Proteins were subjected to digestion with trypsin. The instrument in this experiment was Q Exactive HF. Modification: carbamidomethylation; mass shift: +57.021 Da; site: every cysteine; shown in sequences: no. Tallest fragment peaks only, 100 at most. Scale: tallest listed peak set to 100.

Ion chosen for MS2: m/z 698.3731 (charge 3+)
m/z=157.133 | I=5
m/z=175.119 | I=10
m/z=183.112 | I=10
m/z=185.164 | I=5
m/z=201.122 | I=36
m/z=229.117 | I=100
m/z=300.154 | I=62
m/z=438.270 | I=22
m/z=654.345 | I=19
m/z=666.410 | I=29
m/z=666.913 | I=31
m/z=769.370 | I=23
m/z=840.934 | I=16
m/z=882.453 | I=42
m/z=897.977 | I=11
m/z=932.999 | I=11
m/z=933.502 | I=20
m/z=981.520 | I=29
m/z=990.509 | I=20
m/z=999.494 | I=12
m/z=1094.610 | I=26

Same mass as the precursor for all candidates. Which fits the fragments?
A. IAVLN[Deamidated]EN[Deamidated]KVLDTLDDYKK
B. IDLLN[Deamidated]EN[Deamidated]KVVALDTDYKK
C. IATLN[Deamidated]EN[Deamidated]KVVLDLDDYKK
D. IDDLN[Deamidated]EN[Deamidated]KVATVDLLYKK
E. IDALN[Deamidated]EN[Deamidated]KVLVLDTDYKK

E. Ion matches (b and y): 3 for A, 7 for B, 2 for C, 4 for D and 12 for E.

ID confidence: 95%
Ion assignments:
- y3, 438.270
- y5, 654.345
- y6, 769.370
- y7, 882.453
- y8, 981.520
- y9, 1094.610
- y14++, 840.934
- y16++, 932.999
- y17++, 990.509
- b2, 229.117
- b3, 300.154
- b9, 999.494
- a2, 201.122
- y16++ isotope, 933.502